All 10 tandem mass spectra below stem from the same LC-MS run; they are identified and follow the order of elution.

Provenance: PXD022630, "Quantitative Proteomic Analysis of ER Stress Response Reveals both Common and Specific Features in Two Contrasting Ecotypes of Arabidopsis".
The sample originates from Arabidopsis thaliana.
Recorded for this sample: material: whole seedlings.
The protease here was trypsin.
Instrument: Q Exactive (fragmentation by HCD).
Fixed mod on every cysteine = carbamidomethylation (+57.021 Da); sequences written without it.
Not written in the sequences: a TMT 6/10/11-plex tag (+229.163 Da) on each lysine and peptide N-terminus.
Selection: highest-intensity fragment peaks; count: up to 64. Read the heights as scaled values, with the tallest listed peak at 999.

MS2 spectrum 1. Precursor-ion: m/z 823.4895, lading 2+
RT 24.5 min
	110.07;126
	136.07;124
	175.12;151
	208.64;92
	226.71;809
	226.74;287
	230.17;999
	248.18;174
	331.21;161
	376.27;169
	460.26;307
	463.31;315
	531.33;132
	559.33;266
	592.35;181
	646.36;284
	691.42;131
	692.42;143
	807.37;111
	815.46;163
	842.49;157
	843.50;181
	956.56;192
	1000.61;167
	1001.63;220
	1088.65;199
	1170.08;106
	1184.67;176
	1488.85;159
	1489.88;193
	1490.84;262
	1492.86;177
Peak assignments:
- y1, 376.27
- y2, 463.31
- y3, 592.35
- y4, 691.42
- y7, 1000.61
- b1, 331.21
- b2, 460.26
- b3, 559.33
- b4, 646.36
- b6, 842.49
- a3, 531.33
- intact tag, 230.17
Sequence: TEVSPVIVESK
Match confidence: confident
Modifications: only the fixed ones
Share of listed intensity explained: 45%
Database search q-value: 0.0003
Measured neutral mass: 1644.964 Da

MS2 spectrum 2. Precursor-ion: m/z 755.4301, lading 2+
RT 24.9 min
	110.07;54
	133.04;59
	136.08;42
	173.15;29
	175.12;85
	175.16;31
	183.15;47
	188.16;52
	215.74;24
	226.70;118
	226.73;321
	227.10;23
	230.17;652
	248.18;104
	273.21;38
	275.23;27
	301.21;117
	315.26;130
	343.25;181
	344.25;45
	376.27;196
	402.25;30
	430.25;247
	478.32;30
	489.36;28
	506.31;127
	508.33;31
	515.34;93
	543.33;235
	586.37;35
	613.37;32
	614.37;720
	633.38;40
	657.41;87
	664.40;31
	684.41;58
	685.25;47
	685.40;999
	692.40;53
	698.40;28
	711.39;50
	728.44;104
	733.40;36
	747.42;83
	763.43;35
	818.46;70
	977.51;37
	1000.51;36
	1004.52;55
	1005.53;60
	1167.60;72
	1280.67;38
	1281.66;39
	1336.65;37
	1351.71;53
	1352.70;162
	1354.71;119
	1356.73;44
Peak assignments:
- y1, 376.27
- y3, 633.38
- y4, 747.42
- y5, 818.46
- y6, 1004.52
- y7, 1167.60
- b1, 343.25
- b2, 506.31
- b3, 692.40
- b4, 763.43
- b6, 1005.53
- a1, 315.26
- a2, 478.32
- a3, 664.40
- immonium Y, 136.08
- intact tag, 230.17
- b1 iso1, 344.25
Sequence: LYWANQEK
Match confidence: fairly confident
Modifications: only the fixed ones
Share of listed intensity explained: 29%
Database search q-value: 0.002
Measured neutral mass: 1508.846 Da

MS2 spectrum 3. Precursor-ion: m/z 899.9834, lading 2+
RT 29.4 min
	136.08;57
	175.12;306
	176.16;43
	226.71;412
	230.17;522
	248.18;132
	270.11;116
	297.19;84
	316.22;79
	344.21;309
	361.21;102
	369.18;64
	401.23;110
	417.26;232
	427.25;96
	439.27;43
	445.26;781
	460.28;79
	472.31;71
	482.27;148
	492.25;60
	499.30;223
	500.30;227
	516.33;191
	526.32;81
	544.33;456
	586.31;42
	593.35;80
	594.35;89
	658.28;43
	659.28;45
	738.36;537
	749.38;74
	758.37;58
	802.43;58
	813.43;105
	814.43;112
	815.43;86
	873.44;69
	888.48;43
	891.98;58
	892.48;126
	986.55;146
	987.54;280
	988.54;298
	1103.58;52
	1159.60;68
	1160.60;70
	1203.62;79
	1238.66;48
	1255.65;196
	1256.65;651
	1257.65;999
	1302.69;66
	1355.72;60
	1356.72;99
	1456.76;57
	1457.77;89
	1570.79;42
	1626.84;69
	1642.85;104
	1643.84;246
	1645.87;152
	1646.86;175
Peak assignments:
- y1, 175.12
- y5, 499.30
- y10, 986.55
- y13, 1255.65
- b1, 344.21
- b2, 445.26
- b3, 544.33
- b6, 813.43
- y5-NH3, 482.27
- b2-H2O, 427.25
- b3-H2O, 526.32
- a1, 316.22
- a2, 417.26
- a3, 516.33
- int PGD, 270.11
- int VPGD, 369.18
- intact tag, 230.17
Sequence: NTVPGDVSAMVPGGIR
Match confidence: fairly confident
Modifications: only the fixed ones
Share of listed intensity explained: 38%
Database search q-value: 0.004
Measured neutral mass: 1797.952 Da

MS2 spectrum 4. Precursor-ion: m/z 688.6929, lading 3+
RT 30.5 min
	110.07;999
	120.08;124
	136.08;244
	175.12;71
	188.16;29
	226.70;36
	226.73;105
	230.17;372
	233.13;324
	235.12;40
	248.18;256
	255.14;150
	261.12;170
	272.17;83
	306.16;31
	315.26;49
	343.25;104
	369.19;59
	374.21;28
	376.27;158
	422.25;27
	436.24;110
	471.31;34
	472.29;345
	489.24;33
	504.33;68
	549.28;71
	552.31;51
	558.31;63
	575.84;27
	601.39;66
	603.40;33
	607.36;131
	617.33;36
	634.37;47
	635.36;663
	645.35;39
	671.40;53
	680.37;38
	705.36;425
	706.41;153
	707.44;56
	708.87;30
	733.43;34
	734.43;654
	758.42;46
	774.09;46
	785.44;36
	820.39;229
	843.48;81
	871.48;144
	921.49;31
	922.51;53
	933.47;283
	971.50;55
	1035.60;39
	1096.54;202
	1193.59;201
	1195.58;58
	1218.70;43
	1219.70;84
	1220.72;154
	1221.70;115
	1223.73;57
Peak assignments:
- y1, 175.12
- y2, 272.17
- y4, 549.28
- y6, 705.36
- y7, 820.39
- y8, 933.47
- y9, 1096.54
- y10, 1193.59
- b1, 343.25
- b2, 472.29
- b3, 635.36
- b4, 734.43
- b5, 871.48
- b5^2, 436.24
- b10^2, 708.87
- y2-NH3, 255.14
- y3-NH3, 369.19
- a1, 315.26
- a3, 607.36
- a5, 843.48
- int PY-CO, 233.13
- int HP, 235.12
- int PY, 261.12
- int PYL, 374.21
- int PYLD, 489.24
- immonium H, 110.07
- immonium Y, 136.08
- intact tag, 230.17
Sequence: LEYVHPYLDGVYNPR
Match confidence: confident
Modifications: only the fixed ones
Share of listed intensity explained: 73%
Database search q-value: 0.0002
Measured neutral mass: 2063.057 Da

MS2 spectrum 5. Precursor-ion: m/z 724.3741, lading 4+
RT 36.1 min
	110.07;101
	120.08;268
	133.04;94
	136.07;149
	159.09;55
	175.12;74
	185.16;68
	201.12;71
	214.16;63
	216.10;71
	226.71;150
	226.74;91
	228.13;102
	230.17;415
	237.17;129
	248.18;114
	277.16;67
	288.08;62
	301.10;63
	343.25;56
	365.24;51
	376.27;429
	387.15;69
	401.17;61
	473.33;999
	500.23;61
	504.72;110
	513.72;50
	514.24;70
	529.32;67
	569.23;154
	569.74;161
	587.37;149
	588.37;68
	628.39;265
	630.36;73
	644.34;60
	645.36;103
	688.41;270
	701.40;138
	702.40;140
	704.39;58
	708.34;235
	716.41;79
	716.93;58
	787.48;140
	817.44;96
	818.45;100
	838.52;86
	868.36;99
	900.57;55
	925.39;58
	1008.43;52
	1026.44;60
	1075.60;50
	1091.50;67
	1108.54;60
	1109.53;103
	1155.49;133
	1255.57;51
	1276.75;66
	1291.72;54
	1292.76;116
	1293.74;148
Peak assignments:
- y1, 376.27
- y2, 473.33
- y2^2, 237.17
- y3, 587.37
- y4, 688.41
- y5, 787.48
- y6, 900.57
- b4, 708.34
- b5, 868.36
- b6, 925.39
- b7, 1026.44
- b8, 1155.49
- b4-CH4SO, 644.34
- b7-H2O, 1008.43
- int GDD, 288.08
- int VGDD, 387.15
- int GDDL, 401.17
- immonium C(cam), 133.04
- intact tag, 230.17
- y3 iso1, 588.37
Sequence: M[Oxidation]TTECGTEVQIVGDDLLVTNPK
Match confidence: confident
Modifications: oxidation on M1
Share of listed intensity explained: 46%
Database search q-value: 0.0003
Measured neutral mass: 2893.467 Da

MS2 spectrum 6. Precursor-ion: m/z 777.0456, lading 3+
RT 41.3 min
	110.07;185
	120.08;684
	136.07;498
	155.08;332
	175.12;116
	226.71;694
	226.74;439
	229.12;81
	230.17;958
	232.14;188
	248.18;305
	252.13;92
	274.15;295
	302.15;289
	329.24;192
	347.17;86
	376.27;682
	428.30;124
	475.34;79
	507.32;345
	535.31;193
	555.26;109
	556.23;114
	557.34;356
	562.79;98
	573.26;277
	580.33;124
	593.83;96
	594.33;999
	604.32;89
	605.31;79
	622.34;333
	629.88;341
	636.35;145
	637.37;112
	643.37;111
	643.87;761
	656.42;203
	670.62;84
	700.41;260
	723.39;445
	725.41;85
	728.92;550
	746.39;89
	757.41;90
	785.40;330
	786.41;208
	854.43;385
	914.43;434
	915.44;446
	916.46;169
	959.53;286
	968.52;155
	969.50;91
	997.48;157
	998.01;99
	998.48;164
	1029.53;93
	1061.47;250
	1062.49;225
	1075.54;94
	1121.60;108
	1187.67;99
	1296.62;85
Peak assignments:
- y1, 376.27
- y2, 507.32
- y3, 636.35
- y4, 723.39
- y5, 854.43
- b3, 535.31
- b4, 622.34
- b5, 785.40
- b6, 914.43
- b7, 1061.47
- b4-H2O, 604.32
- b7-CH4SO, 997.48
- a5, 757.41
- int PGF, 302.15
- immonium F, 120.08
- immonium Y, 136.07
- intact tag, 230.17
- y3 iso1, 637.37
- b5 iso1, 786.41
- b6 iso1, 915.44
- b6 iso2, 916.46
- b7-CH4SO iso1, 998.48
- b7 iso1, 1062.49
Sequence: FSASYEM[Oxidation]PGFLMSEMK
Match confidence: confident
Modifications: oxidation on M7
Share of listed intensity explained: 46%
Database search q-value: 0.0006
Measured neutral mass: 2328.115 Da

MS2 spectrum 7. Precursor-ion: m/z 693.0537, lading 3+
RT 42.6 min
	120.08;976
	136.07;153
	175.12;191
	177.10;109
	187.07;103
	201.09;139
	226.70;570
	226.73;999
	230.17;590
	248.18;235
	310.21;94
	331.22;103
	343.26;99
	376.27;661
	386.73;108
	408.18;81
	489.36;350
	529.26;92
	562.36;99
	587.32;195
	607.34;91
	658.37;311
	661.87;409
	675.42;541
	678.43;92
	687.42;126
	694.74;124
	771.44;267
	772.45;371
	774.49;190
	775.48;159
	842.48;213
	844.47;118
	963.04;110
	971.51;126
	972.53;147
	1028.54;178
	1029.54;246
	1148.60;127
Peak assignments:
- y1, 376.27
- y2, 489.36
- y4, 675.42
- y5, 774.49
- b3, 587.32
- b4, 658.37
- b5, 771.44
- b6, 842.48
- b7, 971.51
- b8, 1028.54
- a1, 331.22
- int DA, 187.07
- int AE, 201.09
- immonium F, 120.08
- intact tag, 230.17
- y5 iso1, 775.48
- b7 iso1, 972.53
Sequence: EIDALAEGFQVGELK
Match confidence: confident
Modifications: only the fixed ones
Share of listed intensity explained: 53%
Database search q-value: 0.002
Measured neutral mass: 2076.139 Da

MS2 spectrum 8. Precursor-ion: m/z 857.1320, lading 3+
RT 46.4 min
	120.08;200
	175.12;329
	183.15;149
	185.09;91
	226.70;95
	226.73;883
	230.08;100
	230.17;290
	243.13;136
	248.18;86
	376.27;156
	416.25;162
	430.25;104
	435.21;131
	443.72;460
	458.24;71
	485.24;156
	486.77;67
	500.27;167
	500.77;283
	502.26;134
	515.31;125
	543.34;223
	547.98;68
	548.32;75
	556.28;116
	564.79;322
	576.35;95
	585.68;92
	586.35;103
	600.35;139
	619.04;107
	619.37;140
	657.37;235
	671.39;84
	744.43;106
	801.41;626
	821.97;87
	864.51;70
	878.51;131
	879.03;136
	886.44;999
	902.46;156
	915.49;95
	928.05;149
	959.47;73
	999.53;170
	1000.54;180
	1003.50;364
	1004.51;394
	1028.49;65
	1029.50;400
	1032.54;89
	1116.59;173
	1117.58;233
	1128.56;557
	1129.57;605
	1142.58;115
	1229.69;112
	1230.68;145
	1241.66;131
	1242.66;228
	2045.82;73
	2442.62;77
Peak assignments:
- y1, 175.12
- y4, 502.26
- y7, 801.41
- y8, 902.46
- y9, 1003.50
- y10, 1116.59
- y11, 1229.69
- b2, 430.25
- b3, 543.34
- b4, 657.37
- b6, 886.44
- b7, 999.53
- b8, 1128.56
- b9, 1241.66
- y4-NH3, 485.24
- intact tag, 230.17
- b7 iso1, 1000.54
- y9 iso1, 1004.51
- y10 iso1, 1117.58
- b8 iso1, 1129.57
- y11 iso1, 1230.68
Sequence: EALNNDIELVLLTTPTTPTER
Match confidence: confident
Modifications: only the fixed ones
Share of listed intensity explained: 49%
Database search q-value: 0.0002
Measured neutral mass: 2568.374 Da

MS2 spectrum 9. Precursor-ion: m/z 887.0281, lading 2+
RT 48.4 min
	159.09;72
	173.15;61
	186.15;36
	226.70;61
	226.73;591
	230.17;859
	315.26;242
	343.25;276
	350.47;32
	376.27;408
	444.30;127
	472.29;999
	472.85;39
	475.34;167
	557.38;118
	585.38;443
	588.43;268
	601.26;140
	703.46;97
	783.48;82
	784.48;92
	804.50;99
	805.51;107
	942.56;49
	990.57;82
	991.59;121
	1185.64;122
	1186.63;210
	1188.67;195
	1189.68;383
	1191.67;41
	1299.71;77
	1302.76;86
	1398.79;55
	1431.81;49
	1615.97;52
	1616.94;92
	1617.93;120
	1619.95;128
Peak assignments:
- y1, 376.27
- y2, 475.34
- y3, 588.43
- y4, 703.46
- y5, 804.50
- y6, 990.57
- y8, 1188.67
- b1, 343.25
- b2, 472.29
- b3, 585.38
- b5, 783.48
- b8, 1185.64
- a1, 315.26
- a2, 444.30
- a3, 557.38
- int PTWTD, 601.26
- immonium W, 159.09
- intact tag, 230.17
Sequence: IELPTWTDIVK
Match confidence: confident
Modifications: only the fixed ones
Share of listed intensity explained: 66%
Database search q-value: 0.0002
Measured neutral mass: 1772.042 Da

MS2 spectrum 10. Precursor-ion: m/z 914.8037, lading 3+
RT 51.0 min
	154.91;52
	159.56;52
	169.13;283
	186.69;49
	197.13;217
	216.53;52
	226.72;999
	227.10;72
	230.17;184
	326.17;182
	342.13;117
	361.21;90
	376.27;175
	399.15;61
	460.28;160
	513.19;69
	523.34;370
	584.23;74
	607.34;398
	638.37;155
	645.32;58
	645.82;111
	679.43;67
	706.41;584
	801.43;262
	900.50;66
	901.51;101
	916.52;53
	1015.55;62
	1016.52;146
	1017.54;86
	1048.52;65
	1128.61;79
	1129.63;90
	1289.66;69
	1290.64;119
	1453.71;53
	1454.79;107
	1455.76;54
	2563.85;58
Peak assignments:
- y1, 376.27
- y2, 523.34
- y3, 638.37
- y4, 801.43
- y5, 900.50
- y7, 1128.61
- b1, 361.21
- b2, 460.28
- b3, 607.34
- b4, 706.41
- b10, 1289.66
- int VP-CO, 169.13
- int VP, 197.13
- int PE, 227.10
- int VPE, 326.17
- int PED, 342.13
- int PEDG, 399.15
- int PEDGN, 513.19
- int PEDGNA, 584.23
- intact tag, 230.17
- y7 iso1, 1129.63
Sequence: MVFVPEDGNAPVELDVYDFK
Match confidence: confident
Modifications: only the fixed ones
Share of listed intensity explained: 62%
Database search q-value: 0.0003
Measured neutral mass: 2741.389 Da